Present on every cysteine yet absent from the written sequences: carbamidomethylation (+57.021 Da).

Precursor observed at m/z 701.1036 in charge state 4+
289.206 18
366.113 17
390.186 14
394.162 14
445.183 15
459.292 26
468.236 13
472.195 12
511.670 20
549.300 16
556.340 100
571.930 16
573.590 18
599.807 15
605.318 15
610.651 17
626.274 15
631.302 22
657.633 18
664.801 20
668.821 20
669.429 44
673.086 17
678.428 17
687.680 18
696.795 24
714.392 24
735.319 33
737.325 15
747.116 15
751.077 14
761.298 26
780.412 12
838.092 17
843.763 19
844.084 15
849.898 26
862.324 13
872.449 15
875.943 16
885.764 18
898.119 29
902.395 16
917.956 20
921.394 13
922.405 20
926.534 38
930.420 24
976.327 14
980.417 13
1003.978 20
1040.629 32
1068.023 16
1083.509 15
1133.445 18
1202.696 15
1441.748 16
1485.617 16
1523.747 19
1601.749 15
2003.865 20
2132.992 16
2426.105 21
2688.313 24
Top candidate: LCYNSNHENLKPQYLEQLPAQLK at M+1
Probability correct: 90%
Calculated mass: 2799.4014 Da | Share of listed intensity explained: 20% | Bond coverage: 7 of 22 | Observed mass: 2800.385 Da (M+1 peak) | Residues whose order the peaks leave open: L1-H7, E8-K11, P12-Q13, Y14-L15, E16-Q17, A20-K23
Labelled peaks: y4 = 459.292; y5 = 556.340; y6 = 669.429; y8 = 926.534; y10 = 1202.696; y12^2 = 714.392; b7^2 = 445.183

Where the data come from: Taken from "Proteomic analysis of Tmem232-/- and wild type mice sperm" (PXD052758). The sample under study is from Mus musculus. Experimental condition: material: sperm from caudal epididymis; time: 8 weeks old; multiplexed genotypes: Tmem232 knockout and wild type. The sample was digested using trypsin. Instrument | timsTOF Pro. Fragment m/z values are singly charged equivalents where a charge could be assigned, and as recorded otherwise.